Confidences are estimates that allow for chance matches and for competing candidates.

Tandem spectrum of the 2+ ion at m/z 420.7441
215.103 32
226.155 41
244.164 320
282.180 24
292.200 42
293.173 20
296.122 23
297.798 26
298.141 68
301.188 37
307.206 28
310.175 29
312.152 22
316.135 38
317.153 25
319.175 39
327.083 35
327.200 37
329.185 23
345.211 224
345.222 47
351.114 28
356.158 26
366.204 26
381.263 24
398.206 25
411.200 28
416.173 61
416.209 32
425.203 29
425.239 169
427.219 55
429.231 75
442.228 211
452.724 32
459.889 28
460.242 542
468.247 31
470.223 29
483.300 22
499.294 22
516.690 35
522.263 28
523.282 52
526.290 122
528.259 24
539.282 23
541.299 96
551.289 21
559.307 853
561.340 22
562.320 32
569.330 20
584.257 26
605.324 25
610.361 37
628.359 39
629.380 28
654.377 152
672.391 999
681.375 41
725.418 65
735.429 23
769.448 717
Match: APLVDTPK (0.99)
Calculated mass: 839.4753 Da | Explained intensity: 73% | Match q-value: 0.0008 | Protein's organism: Caulobacter vibrioides | Neutral mass: 839.474 Da | Order not shown by the fragments: P7-K8
Assigned peaks: 215.10 internal VD, 226.16 y2-H2O, 244.16 y2, 282.18 b3, 327.20 y3-H2O, 345.21 y3, 425.24 internal PLVD, 429.23 internal LVDT, 442.23 y4-H2O, 460.24 y4, 541.30 y5-H2O, 559.31 y5, 654.38 y6-H2O, 672.39 y6, 769.45 y7

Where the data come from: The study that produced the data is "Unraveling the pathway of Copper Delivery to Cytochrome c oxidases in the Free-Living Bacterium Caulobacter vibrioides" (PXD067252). The material is from Caulobacter vibrioides NA1000. Experimental condition: strain: NA1000; material: whole cells. The enzyme used for digestion was trypsin. Spectra were acquired on timsTOF Pro.